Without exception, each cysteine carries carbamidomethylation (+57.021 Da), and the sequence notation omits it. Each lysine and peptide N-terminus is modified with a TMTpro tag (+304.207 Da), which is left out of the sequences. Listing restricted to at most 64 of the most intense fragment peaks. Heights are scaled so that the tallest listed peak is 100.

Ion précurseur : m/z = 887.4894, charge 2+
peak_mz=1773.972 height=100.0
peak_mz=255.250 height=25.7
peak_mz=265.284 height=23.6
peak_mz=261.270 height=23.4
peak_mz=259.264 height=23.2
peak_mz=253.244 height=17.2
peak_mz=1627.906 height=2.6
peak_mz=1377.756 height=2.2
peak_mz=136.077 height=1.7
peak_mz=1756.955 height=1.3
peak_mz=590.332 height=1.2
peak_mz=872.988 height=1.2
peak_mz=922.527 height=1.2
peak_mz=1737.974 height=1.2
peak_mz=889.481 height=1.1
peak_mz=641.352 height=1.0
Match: GNGGVYGWDLK
Confidence: possible
Neutral mass: 1772.964 Da
Labelled peaks:
peak_mz=1773.972 height=100.0 ann=p
peak_mz=255.250 height=25.7 ann=?
peak_mz=265.284 height=23.6 ann=?
peak_mz=261.270 height=23.4 ann=?
peak_mz=259.264 height=23.2 ann=?
peak_mz=253.244 height=17.2 ann=?
peak_mz=1627.906 height=2.6 ann=?
peak_mz=1377.756 height=2.2 ann=?
peak_mz=136.077 height=1.7 ann=Imm-Y
peak_mz=1756.955 height=1.3 ann=?
peak_mz=590.332 height=1.2 ann=b4
peak_mz=872.988 height=1.2 ann=?
peak_mz=922.527 height=1.2 ann=y5
peak_mz=1737.974 height=1.2 ann=?
peak_mz=889.481 height=1.1 ann=?
peak_mz=641.352 height=1.0 ann=y9-NH3++

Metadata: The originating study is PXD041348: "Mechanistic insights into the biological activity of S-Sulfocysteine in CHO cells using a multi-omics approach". Sample source (organism): Cricetulus griseus. Experimental condition: run type: fraction series; strain: CHO-K1 GS; material: cells; extract: tryptic peptides, high pH reversed-phase fraction; fraction: fraction 3. Cleaved with trypsin. Acquisition was done on timsTOF Pro.